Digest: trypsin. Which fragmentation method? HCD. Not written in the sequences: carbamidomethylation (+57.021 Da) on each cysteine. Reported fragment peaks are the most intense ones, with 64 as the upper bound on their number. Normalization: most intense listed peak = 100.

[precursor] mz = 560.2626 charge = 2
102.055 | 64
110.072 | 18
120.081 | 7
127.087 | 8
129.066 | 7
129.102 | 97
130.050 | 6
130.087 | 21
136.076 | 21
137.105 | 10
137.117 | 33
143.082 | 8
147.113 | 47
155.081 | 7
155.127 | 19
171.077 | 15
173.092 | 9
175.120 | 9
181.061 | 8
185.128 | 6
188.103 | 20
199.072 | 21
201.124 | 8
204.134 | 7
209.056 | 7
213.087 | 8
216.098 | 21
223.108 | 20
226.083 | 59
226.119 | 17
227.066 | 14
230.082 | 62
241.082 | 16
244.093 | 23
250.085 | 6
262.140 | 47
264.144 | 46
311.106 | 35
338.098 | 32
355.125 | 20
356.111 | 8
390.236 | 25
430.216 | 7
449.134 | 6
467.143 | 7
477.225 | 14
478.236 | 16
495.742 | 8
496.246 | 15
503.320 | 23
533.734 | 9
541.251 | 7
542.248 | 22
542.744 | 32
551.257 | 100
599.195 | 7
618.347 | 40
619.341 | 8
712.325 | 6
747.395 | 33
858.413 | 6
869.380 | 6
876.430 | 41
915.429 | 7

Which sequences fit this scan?
ENEEDLKDK
Est. probability: 99%

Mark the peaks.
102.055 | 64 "a1"
110.072 | 18 "n/a"
120.081 | 7 "n/a"
127.087 | 8 "n/a"
129.066 | 7 "n/a"
129.102 | 97 "y1-H2O"
130.050 | 6 "n/a"
130.087 | 21 "y1-NH3"
136.076 | 21 "n/a"
137.105 | 10 "n/a"
137.117 | 33 "n/a"
143.082 | 8 "n/a"
147.113 | 47 "y1"
155.081 | 7 "n/a"
155.127 | 19 "n/a"
171.077 | 15 "n/a"
173.092 | 9 "n/a"
175.120 | 9 "n/a"
181.061 | 8 "n/a"
185.128 | 6 "n/a"
188.103 | 20 "n/a"
199.072 | 21 "n/a"
201.124 | 8 "n/a"
204.134 | 7 "n/a"
209.056 | 7 "n/a"
213.087 | 8 "n/a"
216.098 | 21 "a2"
223.108 | 20 "n/a"
226.083 | 59 "b2-H2O"
226.119 | 17 "n/a"
227.066 | 14 "b2-NH3"
230.082 | 62 "n/a"
241.082 | 16 "n/a"
244.093 | 23 "b2"
250.085 | 6 "n/a"
262.140 | 47 "y2"
264.144 | 46 "n/a"
311.106 | 35 "n/a"
338.098 | 32 "n/a"
355.125 | 20 "b3-H2O"
356.111 | 8 "b3-NH3"
390.236 | 25 "y3"
430.216 | 7 "n/a"
449.134 | 6 "n/a"
467.143 | 7 "n/a"
477.225 | 14 "n/a"
478.236 | 16 "n/a"
495.742 | 8 "y8(2+)"
496.246 | 15 "n/a"
503.320 | 23 "y4"
533.734 | 9 "n/a"
541.251 | 7 "n/a"
542.248 | 22 "n/a"
542.744 | 32 "n/a"
551.257 | 100 "prec-H2O(2+)"
599.195 | 7 "b5-H2O"
618.347 | 40 "y5"
619.341 | 8 "n/a"
712.325 | 6 "n/a"
747.395 | 33 "y6"
858.413 | 6 "n/a"
869.380 | 6 "n/a"
876.430 | 41 "y7"
915.429 | 7 "n/a"

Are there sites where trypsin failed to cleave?
1, after K7.

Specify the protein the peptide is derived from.
Dynein axonemal assembly factor 5 (DNAAF5, Q86Y56), residues 319 to 327.

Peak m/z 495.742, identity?
m/z 495.742 is identified as y8(2+), representing the last 8 residues (NEEDLKDK), charge 2+.